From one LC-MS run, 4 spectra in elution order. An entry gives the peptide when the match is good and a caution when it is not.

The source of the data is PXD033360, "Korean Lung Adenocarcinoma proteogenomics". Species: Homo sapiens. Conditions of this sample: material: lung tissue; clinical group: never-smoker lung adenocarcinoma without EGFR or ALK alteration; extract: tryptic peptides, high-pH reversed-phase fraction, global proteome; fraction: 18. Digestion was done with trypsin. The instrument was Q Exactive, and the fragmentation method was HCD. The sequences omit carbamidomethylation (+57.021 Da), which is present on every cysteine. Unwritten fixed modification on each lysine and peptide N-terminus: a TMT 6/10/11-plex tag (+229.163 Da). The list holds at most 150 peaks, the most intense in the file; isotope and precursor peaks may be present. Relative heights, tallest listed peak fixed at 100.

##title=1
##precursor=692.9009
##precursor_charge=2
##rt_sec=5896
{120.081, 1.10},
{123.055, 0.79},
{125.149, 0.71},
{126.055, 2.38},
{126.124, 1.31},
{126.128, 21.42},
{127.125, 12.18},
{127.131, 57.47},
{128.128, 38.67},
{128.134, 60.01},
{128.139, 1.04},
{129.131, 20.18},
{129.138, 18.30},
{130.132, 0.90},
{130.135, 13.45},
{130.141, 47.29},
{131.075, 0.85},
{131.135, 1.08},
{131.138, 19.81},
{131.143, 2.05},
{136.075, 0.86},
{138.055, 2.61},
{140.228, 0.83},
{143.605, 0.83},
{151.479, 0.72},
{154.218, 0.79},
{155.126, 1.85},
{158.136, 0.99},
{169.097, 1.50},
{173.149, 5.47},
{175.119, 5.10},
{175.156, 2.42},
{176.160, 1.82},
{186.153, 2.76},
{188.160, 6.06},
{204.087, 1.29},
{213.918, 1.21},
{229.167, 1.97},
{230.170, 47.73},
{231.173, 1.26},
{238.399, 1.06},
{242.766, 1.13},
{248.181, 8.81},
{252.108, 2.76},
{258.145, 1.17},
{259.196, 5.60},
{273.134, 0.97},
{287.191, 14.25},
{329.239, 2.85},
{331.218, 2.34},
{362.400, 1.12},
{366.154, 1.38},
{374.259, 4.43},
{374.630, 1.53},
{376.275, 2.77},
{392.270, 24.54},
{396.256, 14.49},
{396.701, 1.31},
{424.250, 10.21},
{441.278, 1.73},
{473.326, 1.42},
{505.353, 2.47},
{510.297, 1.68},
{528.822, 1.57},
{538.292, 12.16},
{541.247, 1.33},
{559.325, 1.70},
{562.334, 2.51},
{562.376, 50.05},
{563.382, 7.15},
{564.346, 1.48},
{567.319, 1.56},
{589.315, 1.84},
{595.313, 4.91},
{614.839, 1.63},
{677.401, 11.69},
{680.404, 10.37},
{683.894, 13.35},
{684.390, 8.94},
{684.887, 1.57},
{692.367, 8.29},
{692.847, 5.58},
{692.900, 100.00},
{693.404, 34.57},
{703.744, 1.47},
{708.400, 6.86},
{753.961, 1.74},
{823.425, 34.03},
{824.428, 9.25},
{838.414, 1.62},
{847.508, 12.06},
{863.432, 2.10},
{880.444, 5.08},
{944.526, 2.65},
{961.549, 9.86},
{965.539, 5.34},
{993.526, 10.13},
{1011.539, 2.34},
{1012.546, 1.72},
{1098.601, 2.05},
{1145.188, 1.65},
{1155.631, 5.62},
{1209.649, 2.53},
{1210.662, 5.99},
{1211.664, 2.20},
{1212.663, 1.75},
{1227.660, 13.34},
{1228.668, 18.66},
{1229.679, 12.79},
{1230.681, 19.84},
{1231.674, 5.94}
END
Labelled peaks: none
Match: unidentified

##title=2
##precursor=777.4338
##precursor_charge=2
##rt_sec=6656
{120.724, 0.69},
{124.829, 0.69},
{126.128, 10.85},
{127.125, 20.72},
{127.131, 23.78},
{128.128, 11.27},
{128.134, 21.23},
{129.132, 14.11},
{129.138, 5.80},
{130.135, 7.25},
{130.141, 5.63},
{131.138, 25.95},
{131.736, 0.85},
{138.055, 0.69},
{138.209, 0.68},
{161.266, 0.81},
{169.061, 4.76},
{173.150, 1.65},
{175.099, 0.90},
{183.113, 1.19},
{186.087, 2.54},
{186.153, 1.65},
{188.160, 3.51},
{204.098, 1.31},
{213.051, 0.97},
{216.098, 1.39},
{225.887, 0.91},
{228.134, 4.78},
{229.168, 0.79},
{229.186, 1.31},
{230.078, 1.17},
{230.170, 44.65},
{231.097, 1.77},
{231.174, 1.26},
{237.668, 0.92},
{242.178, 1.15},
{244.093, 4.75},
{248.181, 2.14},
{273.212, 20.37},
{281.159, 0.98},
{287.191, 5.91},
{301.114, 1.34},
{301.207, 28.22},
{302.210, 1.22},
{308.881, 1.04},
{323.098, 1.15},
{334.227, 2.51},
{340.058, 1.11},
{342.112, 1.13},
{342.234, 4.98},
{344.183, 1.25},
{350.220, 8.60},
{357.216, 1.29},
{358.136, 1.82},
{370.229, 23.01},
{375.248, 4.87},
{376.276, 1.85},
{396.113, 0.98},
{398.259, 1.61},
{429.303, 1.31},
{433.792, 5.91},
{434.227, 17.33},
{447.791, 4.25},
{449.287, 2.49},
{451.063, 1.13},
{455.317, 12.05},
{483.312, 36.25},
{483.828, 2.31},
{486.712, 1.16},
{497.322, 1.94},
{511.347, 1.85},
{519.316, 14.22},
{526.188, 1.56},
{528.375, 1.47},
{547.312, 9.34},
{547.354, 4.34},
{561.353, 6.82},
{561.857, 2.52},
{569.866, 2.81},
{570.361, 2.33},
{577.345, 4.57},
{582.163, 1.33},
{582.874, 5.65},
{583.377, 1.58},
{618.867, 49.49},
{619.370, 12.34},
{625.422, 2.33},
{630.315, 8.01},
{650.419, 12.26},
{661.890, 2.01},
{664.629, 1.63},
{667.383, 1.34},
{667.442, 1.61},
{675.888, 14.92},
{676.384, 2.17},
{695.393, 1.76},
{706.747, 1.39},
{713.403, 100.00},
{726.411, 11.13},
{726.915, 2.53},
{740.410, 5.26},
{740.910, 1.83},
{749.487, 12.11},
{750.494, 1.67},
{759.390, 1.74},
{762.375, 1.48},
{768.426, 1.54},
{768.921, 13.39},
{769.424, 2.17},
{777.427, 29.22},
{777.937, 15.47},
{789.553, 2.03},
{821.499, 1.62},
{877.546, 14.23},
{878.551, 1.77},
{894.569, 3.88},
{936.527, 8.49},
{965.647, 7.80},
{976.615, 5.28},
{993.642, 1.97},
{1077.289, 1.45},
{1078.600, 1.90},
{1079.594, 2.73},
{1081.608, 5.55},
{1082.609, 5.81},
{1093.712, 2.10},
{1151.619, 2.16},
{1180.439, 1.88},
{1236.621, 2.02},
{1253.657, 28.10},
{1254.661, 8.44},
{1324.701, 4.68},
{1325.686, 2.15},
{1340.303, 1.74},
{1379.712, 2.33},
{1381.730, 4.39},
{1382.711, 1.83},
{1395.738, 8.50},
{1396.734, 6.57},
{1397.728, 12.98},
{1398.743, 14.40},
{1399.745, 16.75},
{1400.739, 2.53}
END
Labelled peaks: none
Match: not identified

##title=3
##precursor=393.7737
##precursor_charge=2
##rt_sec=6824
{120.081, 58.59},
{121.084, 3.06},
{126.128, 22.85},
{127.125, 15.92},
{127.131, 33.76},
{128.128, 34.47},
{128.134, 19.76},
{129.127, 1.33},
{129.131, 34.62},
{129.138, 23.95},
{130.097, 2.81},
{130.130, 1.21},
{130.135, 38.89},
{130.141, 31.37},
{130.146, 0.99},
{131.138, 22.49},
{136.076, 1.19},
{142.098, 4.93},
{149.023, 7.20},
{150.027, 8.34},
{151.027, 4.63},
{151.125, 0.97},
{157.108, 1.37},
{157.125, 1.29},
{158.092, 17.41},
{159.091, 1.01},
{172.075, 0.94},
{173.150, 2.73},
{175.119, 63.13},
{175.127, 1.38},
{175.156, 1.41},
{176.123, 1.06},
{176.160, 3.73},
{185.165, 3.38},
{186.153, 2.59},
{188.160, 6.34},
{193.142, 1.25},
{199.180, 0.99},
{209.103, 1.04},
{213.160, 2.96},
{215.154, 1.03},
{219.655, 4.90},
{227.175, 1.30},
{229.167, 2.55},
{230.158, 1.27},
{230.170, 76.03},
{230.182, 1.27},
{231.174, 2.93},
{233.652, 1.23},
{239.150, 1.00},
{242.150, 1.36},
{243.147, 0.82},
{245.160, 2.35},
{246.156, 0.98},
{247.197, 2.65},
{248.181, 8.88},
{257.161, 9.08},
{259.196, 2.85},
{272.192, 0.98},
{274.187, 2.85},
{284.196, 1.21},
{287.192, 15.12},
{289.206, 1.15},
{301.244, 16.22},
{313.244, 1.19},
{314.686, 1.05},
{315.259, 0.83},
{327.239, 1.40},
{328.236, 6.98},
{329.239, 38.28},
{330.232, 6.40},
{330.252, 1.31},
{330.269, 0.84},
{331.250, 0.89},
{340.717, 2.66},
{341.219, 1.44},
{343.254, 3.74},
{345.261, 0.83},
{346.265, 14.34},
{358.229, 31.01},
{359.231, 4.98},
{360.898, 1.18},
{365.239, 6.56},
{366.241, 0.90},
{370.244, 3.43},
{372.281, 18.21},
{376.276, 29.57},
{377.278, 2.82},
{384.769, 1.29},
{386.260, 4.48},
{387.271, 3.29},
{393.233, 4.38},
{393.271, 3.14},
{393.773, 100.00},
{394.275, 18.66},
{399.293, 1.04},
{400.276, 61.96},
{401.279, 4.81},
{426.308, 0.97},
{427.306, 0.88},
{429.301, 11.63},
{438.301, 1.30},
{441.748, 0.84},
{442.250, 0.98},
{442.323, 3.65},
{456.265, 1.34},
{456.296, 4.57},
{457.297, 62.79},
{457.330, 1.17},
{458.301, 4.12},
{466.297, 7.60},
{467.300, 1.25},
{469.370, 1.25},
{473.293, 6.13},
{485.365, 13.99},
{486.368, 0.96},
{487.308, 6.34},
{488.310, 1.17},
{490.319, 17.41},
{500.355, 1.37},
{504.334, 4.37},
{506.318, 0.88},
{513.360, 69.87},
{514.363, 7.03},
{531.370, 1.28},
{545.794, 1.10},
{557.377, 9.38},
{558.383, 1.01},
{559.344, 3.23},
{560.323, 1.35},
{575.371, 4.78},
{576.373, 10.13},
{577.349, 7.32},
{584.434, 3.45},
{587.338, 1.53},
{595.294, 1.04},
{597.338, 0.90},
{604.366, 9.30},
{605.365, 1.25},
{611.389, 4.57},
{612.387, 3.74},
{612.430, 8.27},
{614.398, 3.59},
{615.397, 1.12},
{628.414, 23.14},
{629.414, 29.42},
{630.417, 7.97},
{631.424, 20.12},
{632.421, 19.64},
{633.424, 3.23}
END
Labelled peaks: none
Match: no peptide assigned

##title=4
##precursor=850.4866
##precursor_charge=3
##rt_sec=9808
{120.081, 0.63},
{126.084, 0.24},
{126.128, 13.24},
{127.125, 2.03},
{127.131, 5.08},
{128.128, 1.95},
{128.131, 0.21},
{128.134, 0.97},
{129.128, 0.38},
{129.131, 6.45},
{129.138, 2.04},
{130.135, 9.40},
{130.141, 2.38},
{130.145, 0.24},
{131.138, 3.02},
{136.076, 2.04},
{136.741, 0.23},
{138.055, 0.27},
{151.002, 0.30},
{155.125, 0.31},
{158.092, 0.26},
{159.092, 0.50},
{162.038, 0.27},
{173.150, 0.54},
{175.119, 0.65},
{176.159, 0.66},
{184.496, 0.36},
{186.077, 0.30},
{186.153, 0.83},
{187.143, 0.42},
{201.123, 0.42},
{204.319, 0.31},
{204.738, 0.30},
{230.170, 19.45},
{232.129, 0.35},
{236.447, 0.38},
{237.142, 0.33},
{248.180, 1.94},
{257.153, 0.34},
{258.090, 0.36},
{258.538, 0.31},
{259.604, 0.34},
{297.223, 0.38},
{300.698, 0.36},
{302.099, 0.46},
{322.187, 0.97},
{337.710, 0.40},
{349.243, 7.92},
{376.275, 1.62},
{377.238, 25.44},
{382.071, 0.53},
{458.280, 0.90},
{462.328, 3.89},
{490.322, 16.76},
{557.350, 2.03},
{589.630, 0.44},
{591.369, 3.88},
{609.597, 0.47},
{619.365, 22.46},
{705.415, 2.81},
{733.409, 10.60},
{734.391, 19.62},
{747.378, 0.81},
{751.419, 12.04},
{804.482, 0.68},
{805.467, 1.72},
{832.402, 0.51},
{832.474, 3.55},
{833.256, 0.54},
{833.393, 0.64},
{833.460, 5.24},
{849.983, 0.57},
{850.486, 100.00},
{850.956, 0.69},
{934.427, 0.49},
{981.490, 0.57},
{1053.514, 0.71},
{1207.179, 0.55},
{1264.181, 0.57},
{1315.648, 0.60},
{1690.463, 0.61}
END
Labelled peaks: none
Match: no confident match